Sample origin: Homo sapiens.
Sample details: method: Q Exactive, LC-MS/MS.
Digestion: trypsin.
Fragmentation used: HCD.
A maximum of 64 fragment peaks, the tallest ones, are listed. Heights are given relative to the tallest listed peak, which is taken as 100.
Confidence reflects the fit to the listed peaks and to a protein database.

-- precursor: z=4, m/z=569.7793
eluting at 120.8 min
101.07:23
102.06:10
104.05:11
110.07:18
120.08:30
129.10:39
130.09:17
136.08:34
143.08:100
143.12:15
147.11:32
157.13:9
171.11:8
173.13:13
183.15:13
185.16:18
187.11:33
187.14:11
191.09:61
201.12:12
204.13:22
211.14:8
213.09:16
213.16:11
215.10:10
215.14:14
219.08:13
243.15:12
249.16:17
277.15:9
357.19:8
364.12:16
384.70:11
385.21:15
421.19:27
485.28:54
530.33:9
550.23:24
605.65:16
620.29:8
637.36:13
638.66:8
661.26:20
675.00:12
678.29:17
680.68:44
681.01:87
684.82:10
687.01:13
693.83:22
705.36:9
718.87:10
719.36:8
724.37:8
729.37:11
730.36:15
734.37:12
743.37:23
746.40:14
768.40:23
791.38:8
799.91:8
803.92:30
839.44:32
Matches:
1. SMQN(deam)HAAVFRVGSVLQEGC(cam)GK [60%]
2. SMQ(deam)NHAAVFRVGSVLQEGC(cam)GK [40%]
From protein: Succinate dehydrogenase [ubiquinone] flavoprotein subunit, mitochondrial (SDHA, P31040); Residues: 518-538; Organism: Homo sapiens
Fragment ions for the first candidate: 101.07 is imm(Q), 102.06 is imm(E), 104.05 is imm(M), 110.07 is imm(H), 120.08 is imm(F), 129.10 is y1-H2O, 130.09 is y1-NH3, 143.08 is int. AA, 143.12 is int. AV-CO, 147.11 is y1, 171.11 is int. AV, 185.16 is int. VL-CO, 187.11 is y2-NH3, 191.09 is a2, 204.13 is y2, 213.16 is int. VL, 219.08 is b2, 421.19 is y4, 550.23 is y5, 605.65 is y17^3+, 661.26 is y6-NH3, 678.29 is y6, 684.82 is b13-H2O^2+, 693.83 is b13^2+, 718.87 is y13^2+, 730.36 is y20^3+, 734.37 is b14-H2O^2+, 743.37 is b14^2+, 768.40 is y14^2+, 791.38 is y7, 799.91 is b15^2+, 803.92 is y15^2+, 839.44 is y16^2+